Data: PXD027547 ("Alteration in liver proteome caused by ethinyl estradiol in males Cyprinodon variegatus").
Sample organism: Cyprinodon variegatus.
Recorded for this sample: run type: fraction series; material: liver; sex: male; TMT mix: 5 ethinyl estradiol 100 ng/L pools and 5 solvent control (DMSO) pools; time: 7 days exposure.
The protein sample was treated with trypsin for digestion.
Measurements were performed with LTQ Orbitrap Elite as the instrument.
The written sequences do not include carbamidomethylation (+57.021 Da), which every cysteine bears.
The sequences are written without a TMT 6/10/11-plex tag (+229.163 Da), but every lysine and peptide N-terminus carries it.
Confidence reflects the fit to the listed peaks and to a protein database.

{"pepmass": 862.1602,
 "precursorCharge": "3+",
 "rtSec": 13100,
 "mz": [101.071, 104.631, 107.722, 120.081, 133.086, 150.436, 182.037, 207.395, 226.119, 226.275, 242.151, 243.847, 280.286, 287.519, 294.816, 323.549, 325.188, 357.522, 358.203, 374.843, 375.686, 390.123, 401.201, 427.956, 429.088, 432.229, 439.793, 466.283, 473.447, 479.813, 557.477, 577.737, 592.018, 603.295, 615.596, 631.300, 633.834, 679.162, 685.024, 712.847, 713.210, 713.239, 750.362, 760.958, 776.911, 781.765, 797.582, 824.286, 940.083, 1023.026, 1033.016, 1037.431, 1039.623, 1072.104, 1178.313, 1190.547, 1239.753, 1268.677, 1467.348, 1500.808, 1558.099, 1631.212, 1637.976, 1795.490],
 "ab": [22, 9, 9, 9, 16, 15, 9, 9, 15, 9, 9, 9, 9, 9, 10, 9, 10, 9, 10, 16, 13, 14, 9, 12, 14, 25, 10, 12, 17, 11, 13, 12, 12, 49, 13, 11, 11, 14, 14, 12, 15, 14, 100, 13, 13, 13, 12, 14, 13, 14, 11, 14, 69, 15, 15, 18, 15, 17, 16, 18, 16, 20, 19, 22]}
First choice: NSGDFLQAALLSVPQVLQISVR - possible, 60% / something unlisted - possible, 40%
Fragment assignments:
m/z 1039.623: y9
m/z 603.295: b4
m/z 750.362: b5
m/z 325.188: int(VPQ)
m/z 101.071: Q immonium
m/z 120.081: F immonium